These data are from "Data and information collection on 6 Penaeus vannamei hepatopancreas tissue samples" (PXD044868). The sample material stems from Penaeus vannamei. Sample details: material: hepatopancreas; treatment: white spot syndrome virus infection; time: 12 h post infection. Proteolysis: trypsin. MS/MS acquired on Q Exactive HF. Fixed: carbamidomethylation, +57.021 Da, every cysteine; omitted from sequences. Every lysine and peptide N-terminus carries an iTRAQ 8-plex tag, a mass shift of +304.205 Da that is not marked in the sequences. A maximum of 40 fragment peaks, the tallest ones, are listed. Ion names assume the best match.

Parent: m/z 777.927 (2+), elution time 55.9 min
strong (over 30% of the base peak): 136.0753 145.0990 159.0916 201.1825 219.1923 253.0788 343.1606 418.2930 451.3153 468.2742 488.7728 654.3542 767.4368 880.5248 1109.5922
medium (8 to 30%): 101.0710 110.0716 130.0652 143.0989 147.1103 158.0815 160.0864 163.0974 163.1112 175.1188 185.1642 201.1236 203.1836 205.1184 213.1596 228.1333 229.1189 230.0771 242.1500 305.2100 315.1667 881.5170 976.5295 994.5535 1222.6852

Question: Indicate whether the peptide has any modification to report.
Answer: None.

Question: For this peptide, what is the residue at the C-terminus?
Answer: Serine (S).

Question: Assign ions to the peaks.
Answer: 205.12 y2 +VS, 468.27 b1 +Y, 654.35 b2 +W, 767.44 b3 +L, 880.52 b4 +I, 994.55 b5 +N, 1109.59 b6 +D, 1222.69 b7 +L, 315.17 y3-H2O, 201.12 int(DL-CO), 228.13 int(IN), 229.12 int(DL), 230.08 int(ND), 242.15 int(LQ), 343.16 int(IND), 101.07 Imm-Q, 136.08 Imm-Y, 159.09 Imm-W, 305.21 whole tag

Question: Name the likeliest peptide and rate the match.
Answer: YWLINDLQVS (very high)